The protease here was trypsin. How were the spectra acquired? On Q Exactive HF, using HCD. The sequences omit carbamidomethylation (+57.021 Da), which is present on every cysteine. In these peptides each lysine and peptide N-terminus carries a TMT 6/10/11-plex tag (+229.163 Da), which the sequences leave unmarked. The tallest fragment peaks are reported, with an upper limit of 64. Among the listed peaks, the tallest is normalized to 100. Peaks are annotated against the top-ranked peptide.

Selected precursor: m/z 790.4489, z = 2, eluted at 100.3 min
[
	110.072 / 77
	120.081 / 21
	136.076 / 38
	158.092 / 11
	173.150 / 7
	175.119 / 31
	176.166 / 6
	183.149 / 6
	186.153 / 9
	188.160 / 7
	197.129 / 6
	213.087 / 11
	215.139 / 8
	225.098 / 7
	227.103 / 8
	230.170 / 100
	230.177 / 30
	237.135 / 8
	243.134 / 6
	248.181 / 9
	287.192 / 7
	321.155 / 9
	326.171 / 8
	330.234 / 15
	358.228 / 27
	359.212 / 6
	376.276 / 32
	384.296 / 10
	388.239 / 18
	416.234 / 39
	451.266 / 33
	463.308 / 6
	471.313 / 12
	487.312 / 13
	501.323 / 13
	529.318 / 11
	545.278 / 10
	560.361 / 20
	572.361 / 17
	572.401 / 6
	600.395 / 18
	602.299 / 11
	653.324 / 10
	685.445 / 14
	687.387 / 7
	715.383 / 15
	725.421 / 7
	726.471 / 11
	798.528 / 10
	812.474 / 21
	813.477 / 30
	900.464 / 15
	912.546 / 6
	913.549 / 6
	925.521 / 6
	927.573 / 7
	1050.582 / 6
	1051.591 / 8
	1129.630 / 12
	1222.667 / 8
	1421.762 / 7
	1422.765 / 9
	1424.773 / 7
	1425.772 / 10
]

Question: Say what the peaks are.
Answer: y1 (175.12), y3 (451.27), y5 (653.32), y10 (1222.67), b1 (358.23), b2 (471.31), b3 (572.36), b4 (685.45), b5 (798.53), b6 (927.57), b8 (1129.63), y1-NH3 (158.09), y2-NH3 (321.16), a1 (330.23), imm(Y) (136.08), tag ion (230.17)

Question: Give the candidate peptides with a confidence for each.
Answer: QLTLLESDLYR
Probability correct: 99%

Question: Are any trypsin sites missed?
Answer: There are none.

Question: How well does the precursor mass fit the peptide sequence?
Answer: Against the calculated m/z of 790.4483, the error is +0.8 ppm.

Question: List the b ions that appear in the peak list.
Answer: b1, b2, b3, b4, b5, b6 and b8.